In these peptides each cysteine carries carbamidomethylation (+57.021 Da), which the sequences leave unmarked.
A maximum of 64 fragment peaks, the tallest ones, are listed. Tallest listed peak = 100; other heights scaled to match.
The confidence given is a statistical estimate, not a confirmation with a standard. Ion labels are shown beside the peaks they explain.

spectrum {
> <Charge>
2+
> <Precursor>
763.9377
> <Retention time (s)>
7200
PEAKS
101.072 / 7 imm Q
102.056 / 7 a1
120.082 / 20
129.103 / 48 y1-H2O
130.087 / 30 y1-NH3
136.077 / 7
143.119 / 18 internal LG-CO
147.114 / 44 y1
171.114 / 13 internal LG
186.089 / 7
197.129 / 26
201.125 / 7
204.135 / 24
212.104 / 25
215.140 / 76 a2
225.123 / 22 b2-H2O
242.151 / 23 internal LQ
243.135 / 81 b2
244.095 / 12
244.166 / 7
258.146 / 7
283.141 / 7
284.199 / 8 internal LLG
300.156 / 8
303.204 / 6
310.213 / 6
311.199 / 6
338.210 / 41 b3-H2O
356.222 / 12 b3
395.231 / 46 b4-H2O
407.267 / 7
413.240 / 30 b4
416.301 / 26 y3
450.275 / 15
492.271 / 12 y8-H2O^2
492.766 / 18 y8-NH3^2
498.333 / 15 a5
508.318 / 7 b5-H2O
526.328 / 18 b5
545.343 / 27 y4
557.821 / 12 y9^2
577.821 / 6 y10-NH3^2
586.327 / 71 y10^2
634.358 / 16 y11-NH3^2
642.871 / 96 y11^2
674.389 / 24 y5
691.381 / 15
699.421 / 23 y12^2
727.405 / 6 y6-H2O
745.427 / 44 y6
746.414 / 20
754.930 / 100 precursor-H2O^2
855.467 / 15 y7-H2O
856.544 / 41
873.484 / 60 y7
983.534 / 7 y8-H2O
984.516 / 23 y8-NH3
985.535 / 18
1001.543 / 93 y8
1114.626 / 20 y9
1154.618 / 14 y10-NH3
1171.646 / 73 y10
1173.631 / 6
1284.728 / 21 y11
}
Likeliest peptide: ELLGLQQAEERLK
Estimated confidence: 0.99
PTMs: none; Matched intensity: 82%; Observed mass: 1525.861 Da; Order not shown by the fragments: R11-L12

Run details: The specimen is from Homo sapiens. Conditions of this sample: method: Q Exactive, LC-MS/MS. Cleavage enzyme: trypsin. For these spectra the fragmentation method was HCD.